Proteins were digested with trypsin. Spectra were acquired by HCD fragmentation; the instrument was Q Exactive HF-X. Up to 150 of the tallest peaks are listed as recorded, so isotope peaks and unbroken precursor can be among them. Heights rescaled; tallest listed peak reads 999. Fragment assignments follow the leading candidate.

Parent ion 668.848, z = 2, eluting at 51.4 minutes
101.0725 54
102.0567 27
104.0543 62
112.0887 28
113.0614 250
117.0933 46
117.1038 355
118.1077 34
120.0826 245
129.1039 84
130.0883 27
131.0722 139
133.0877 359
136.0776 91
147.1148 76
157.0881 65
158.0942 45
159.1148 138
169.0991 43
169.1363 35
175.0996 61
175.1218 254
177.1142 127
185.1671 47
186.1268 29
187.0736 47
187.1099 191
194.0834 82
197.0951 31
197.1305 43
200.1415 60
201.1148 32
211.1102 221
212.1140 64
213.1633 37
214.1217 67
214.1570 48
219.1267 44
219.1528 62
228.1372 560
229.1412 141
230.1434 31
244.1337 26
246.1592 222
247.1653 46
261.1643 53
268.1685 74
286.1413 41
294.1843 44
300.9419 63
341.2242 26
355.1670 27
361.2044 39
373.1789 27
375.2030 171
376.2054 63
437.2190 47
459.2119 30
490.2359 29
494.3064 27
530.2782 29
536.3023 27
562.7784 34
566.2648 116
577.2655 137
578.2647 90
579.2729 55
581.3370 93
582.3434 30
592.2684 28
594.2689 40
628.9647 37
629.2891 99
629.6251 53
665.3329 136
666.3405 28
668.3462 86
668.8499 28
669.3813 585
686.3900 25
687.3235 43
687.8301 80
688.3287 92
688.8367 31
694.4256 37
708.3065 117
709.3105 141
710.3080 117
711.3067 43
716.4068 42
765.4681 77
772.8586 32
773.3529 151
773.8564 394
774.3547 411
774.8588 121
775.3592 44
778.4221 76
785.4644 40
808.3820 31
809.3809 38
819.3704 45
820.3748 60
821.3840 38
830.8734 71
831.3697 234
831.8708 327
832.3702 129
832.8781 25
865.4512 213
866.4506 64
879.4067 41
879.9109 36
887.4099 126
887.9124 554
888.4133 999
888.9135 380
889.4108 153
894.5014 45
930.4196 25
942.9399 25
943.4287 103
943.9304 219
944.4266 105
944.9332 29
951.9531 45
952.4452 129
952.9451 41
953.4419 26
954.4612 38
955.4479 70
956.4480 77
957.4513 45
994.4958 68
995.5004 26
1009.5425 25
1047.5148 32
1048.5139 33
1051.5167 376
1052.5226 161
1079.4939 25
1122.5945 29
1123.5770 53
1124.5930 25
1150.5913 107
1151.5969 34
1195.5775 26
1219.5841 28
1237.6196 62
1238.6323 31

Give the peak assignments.
175.1218 = y1 +R, 437.2190 = y3 +FD, 566.2648 = y4 +E, 665.3329 = y5 +V, 778.4221 = y6 +L, 865.4512 = y7 +S, 994.4958 = y8 +E, 1051.5167 = y9 +G, 1150.5913 = y10 +V, 1237.6196 = y11 +S, 187.1099 = b2 +VS, 158.0942 = y1-NH3, 169.0991 = b2-H2O, 268.1685 = b3-H2O, 159.1148 = a2, 668.8499 = prec 2+, 102.0567 = immonium E, 112.0887 = immonium R-NH3, 120.0826 = immonium F, 666.3405 = y5 iso1, 866.4506 = y7 iso1, 995.5004 = y8 iso1, 1052.5226 = y9 iso1, 1151.5969 = y10 iso1, 1238.6323 = y11 iso1

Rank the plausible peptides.
VSVGESLVEFDR
Conf.: almost certain
Another precursor seems to contribute: VNNNEAISSLFK [z=2] - 147.1148 = y1, 214.1217 = b2, 294.1843 = y2, 494.3064 = y4, 581.3370 = y5, 694.4256 = y6, 894.5014 = y8, 1122.5945 = y10